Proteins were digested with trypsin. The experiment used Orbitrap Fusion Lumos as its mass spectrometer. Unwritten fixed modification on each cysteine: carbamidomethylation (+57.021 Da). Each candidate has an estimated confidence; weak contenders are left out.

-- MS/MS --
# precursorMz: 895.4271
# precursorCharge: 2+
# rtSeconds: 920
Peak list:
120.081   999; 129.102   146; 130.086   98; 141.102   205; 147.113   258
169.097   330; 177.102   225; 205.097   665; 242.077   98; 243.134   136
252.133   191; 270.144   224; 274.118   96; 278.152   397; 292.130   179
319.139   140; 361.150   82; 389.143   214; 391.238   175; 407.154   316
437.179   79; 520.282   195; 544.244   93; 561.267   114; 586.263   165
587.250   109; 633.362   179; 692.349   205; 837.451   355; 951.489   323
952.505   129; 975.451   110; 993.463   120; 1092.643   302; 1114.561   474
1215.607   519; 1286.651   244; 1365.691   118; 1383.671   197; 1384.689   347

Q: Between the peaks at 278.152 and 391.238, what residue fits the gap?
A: The peaks are 113.086 apart, matching leucine or isoleucine (L/I) with residue mass 113.084.

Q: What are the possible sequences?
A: FGSDPATYNGFLEIMK - confident

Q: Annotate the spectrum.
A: 147.113 is y(1) +K, 278.152 is y(2) +M, 391.238 is y(3) +I, 520.282 is y(4) +E, 633.362 is y(5) +L, 837.451 is y(7) +GF, 951.489 is y(8) +N, 1114.561 is y(9) +Y, 1215.607 is y(10) +T, 1286.651 is y(11) +A, 1383.671 is y(12) +P, 692.349 is y(12)++, 205.097 is b(2) +FG, 292.130 is b(3) +S, 407.154 is b(4) +D, 129.102 is y(1)-H2O, 130.086 is y(1)-NH3, 1365.691 is y(12)-H2O, 274.118 is b(3)-H2O, 389.143 is b(4)-H2O, 177.102 is a(2), 141.102 is int PA-CO, 169.097 is int PA, 243.134 is int LE, 252.133 is int PAT-H2O, 270.144 is int PAT, 319.139 is int NGF, 120.081 is immonium F

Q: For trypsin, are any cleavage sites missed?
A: No missed cleavages.